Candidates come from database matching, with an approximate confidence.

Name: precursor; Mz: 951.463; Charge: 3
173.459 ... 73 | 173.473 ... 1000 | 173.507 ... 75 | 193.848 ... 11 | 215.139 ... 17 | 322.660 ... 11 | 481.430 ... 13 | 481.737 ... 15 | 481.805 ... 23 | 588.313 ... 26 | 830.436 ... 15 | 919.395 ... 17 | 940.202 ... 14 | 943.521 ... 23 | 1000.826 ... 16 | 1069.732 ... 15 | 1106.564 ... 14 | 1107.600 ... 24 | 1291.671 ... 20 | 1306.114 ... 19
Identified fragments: a2 at 215.139; y6 at 588.313; y8 at 830.436; y9 at 943.521; y10 at 1106.564; y12 at 1291.671
Potential peptides:
* EIPLDKEM[+15.9949]QDAFQNAYLELGGLGER (about even)

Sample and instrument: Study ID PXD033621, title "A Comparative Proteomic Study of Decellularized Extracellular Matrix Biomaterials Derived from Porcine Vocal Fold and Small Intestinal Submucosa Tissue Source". This one is from Sus scrofa. Sample conditions: material: vocal fold; treatment: native (not decellularized). The proteins were cleaved with trypsin. Spectrometer: Orbitrap Fusion.